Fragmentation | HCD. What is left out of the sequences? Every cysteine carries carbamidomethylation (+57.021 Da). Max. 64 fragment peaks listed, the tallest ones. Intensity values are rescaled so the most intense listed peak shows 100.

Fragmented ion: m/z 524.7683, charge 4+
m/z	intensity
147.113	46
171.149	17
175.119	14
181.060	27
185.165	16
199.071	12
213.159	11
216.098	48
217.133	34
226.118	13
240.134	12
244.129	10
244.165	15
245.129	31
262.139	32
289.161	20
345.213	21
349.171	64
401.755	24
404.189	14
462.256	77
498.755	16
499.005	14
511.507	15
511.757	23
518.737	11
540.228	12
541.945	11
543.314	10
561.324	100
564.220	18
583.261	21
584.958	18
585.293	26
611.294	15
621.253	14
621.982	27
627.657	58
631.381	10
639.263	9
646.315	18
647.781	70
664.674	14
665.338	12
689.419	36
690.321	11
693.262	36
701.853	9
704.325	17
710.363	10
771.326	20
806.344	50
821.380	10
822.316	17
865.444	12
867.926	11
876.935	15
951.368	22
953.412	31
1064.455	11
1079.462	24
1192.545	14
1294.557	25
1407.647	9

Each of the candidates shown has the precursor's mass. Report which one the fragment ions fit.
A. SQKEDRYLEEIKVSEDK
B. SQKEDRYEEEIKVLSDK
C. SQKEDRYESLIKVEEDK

Option B: SQKEDRYEEEIKVLSDK.

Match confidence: high
Explained peaks:
147.113: y1
262.139: y2
349.171: y3
462.256: y4
561.324: y5
689.419: y6
345.213: y6^2
401.755: y7^2
541.945: y13^3
876.935: y14^2
584.958: y14^3
627.657: y15^3
216.098: b2
518.737: b8^2
583.261: b9^2
1294.557: b10
647.781: b10^2
1407.647: b11
704.325: b11^2
244.129: y2-18
543.314: y5-18
867.926: y14-18^2
199.071: b2-17
639.263: b10-17^2
865.444: b14-18^2
185.165: int. VL-28
213.159: int. VL
585.293: y14^3 13C